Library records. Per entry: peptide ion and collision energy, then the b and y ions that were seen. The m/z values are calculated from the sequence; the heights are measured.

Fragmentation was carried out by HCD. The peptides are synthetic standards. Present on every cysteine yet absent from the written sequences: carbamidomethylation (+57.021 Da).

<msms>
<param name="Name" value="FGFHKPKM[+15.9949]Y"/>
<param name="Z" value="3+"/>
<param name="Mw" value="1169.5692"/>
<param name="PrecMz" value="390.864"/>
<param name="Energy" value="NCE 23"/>
<m_z>182.081 205.097 245.116 277.636 309.163 329.117 341.683 352.166 410.213 457.212 483.747 495.255 512.258 554.264 617.319 682.359 819.418 842.467</m_z>
<y>6 6 1 4 7 3 4 1 14 1 19 7 100 20 2 4 1 1</y>
<assignment>"y1+" "b2+" "b4++" "y4++" "b5++" "y2+" "y5++" "b3+" "y6++" "y3+" "y7++" "b8++" "y8++" "y4+" "b5+" "y5+" "y6+" "b7+"</assignment>
</msms>

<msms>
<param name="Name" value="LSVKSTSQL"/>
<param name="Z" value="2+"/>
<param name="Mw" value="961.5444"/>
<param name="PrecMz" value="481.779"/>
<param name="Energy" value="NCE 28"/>
<m_z>132.102 201.123 260.160 347.193 352.203 416.232 428.287 515.319 616.366 663.367 703.398 762.436 831.457 849.468</m_z>
<y>100 88 17 7 11 12 10 8 19 44 74 80 80 100</y>
<assignment>"y1+" "b2+" "y2+" "y3+" "b7++" "b8++" "b4+" "b5+" "b6+" "y6+" "b7+" "y7+" "b8+" "y8+"</assignment>
</msms>

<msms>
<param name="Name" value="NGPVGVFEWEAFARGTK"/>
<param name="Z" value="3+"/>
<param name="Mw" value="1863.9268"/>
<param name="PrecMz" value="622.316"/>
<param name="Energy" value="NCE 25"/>
<m_z>147.113 172.072 269.124 305.182 340.198 368.193 375.716 440.238 461.283 532.320 533.277 597.799 671.333 679.389 720.867 749.378 798.912 847.438 875.949 879.468 1065.548 1341.659</m_z>
<y>6 7 4 2 4 3 1 2 3 2 4 4 27 3 13 100 18 29 9 3 2 1</y>
<assignment>"y1+" "b2+" "b3+" "y3+" "y6++" "b4+" "y7++" "y8++" "y4+" "y5+" "y9++" "y10++" "y11++" "y6+" "y12++" "y13++" "y14++" "y15++" "y16++" "y8+" "y9+" "y11+"</assignment>
</msms>

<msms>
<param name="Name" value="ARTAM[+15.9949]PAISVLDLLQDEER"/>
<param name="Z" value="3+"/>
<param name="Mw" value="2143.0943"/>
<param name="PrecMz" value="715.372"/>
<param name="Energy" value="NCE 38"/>
<m_z>175.119 274.136 304.162 322.663 329.193 358.181 395.190 400.230 414.723 433.204 458.239 547.266 548.231 676.290 715.356 789.374 828.440 902.458 915.472 1014.540 1017.485 1130.569 1229.637 1242.651 1316.669 1429.753</m_z>
<y>36 37 32 29 2 48 2 15 16 43 11 100 29 61 54 64 27 45 19 19 59 35 5 16 13 2</y>
<assignment>"y1+" "b5++" "y2+" "b6++" "b3+" "b7++" "y6++" "b4+" "b8++" "y3+" "b9++" "b5+" "y4+" "y5+" "b7+" "y6+" "b8+" "y7+" "b9+" "b10+" "y8+" "y9+" "y10+" "b12+" "y11+" "y12+"</assignment>
</msms>

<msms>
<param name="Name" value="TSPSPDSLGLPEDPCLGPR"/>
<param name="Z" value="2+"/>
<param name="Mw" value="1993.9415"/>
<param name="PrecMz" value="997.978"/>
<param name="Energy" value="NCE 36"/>
<m_z>175.119 189.087 272.172 286.140 329.193 373.172 470.225 520.745 602.308 699.361 811.896 814.388 842.389 943.430 955.473 1040.483 1153.567 1210.589 1323.673 1410.705 1525.732 1622.784 1709.816</m_z>
<y>1 1 1 1 3 1 3 1 1 100 1 4 1 1 1 53 5 21 4 4 1 3 1</y>
<assignment>"y1+" "b2+" "y2+" "b3+" "y3+" "b4+" "b5+" "y9++" "y5+" "y6+" "y15++" "y7+" "b9+" "y8+" "b10+" "y9+" "y10+" "y11+" "y12+" "y13+" "y14+" "y15+" "y16+"</assignment>
</msms>

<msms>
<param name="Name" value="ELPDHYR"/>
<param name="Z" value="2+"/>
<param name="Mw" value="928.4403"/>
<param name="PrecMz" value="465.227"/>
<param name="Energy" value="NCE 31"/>
<m_z>175.119 243.134 295.638 338.182 344.164 400.706 475.241 590.268 687.321 755.336 800.405</m_z>
<y>5 6 2 7 100 5 27 16 70 1 1</y>
<assignment>"y1+" "b2+" "y4++" "y2+" "y5++" "y6++" "y3+" "y4+" "y5+" "b6+" "y6+"</assignment>
</msms>

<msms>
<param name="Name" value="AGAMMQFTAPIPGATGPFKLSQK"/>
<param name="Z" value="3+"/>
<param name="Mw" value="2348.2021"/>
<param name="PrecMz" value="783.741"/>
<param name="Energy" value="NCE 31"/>
<m_z>129.066 147.113 200.103 275.171 331.143 362.203 452.766 462.184 475.287 503.290 567.319 590.242 603.382 615.846 672.388 720.914 737.311 756.433 806.956 847.504 880.491 904.525 909.396 944.520 1005.573 1010.040 1075.560 1133.631 1230.684 1440.821</m_z>
<y>5 7 23 2 17 5 2 8 4 3 3 6 2 100 2 23 3 17 13 6 14 8 4 6 7 16 3 6 45 11</y>
<assignment>"b2+" "y1+" "b3+" "y2+" "b4+" "y3+" "y8++" "b5+" "y4+" "y9++" "y11++" "b6+" "y5+" "y12++" "y13++" "y14++" "b7+" "y15++" "y16++" "y7+" "y17++" "y8+" "b9+" "y18++" "y9+" "y19++" "y20++" "y11+" "y12+" "y14+"</assignment>
</msms>

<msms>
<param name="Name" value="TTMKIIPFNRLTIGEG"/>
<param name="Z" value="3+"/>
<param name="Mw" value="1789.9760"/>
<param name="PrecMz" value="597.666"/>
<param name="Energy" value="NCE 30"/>
<m_z>203.103 205.082 262.103 344.707 375.187 393.233 462.238 552.296 575.322 589.319 601.839 658.381 688.406 708.905 745.420 765.447 785.459 793.958 794.948 858.479 859.463 1103.584</m_z>
<y>21 14 30 8 16 11 33 9 63 19 100 23 79 89 35 26 19 55 26 17 18 12</y>
<assignment>"b2+" "y2+" "y3+" "b6++" "y4+" "b7++" "b4+" "y10++" "b5+" "y6+" "b10++" "b11++" "b6+" "b12++" "y7+" "b13++" "b7+" "b14++" "y14++" "b15++" "y8+" "y10+"</assignment>
</msms>

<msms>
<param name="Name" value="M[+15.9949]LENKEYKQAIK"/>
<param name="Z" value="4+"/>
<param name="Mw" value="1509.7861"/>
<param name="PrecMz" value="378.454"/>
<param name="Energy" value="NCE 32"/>
<m_z>147.113 260.197 261.127 331.234 375.729 459.293 526.758 587.388 750.451 879.493</m_z>
<y>100 27 4 29 20 18 4 9 7 6</y>
<assignment>"y1+" "y2+" "b2+" "y3+" "y6++" "y4+" "b8++" "y5+" "y6+" "y7+"</assignment>
</msms>